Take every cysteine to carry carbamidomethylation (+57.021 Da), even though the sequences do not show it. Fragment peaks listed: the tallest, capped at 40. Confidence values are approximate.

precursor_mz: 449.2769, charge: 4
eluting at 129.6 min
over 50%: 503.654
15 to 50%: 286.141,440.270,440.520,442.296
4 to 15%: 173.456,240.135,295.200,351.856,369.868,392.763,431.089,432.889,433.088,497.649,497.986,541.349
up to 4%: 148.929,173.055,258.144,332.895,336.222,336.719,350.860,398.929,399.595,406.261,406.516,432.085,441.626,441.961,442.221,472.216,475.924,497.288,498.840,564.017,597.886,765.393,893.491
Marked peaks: {"173.06": "b2", "258.14": "a3", "286.14": "b3", "295.20": "y7 3+", "332.90": "y8 3+", "336.22": "y5 2+", "392.76": "y6 2+", "398.93": "y10 3+", "406.26": "y13 4+", "406.52": "y13 4+ 13C", "441.63": "y11 3+", "441.96": "y11 3+ 13C", "442.30": "y7 2+", "472.22": "b4", "498.84": "y8 2+", "503.65": "y12 3+", "541.35": "y13 3+", "597.89": "y10 2+", "893.49": "b8-H2O"}
Leading candidate: DGIWKPTLVILRINR
Certainty: almost certain, 99%
Molecular formula: C83H140N24O20; Cleavages seen: 8 of 14; Measured neutral mass: 1793.078 Da; Residues the ladder does not order: D1-G2, P6-T7, L11-R15

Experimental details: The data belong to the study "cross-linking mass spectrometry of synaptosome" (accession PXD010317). The sample material stems from Mus musculus. Recorded for this sample: run type: fraction series; strain: C57BL/6; material: cerebellum; extract: synaptosome fraction; treatment: DSSO cross-linking; fraction: SCX fraction 19. The protease here was trypsin. For these measurements the instrument was LTQ Orbitrap Elite and fragmentation was done by CID.